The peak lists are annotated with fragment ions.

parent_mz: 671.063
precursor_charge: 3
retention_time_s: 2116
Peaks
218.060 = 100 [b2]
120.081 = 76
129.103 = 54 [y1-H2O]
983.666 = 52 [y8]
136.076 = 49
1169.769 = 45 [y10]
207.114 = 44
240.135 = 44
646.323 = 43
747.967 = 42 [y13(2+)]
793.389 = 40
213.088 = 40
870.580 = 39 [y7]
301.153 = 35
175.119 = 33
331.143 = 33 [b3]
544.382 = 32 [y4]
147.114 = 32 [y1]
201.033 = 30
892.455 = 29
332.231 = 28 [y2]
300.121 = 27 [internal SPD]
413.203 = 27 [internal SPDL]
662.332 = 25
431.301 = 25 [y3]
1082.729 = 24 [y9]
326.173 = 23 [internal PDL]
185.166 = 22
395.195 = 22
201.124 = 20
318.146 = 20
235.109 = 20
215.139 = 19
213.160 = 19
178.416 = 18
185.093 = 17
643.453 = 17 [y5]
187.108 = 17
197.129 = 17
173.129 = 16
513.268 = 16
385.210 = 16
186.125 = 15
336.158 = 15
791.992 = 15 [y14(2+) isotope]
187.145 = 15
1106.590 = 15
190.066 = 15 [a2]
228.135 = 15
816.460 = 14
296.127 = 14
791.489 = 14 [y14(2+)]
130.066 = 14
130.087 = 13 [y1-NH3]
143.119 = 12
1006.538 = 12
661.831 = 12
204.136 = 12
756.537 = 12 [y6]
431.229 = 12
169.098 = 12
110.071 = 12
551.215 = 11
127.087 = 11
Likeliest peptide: GC[+57.0215]IVSPDLSVLNLVIVK[+57.0215]K
Probability: 70%
Neutral mass: 2010.167 Da

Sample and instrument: Sampled organism(s): Arabidopsis thaliana. Sample conditions: strain: Col-0; extract: anti-FLAG immunoprecipitation of pupylated proteins. The peptides come from proteins digested with trypsin. Data were collected with HCD fragmentation on Orbitrap Fusion Lumos.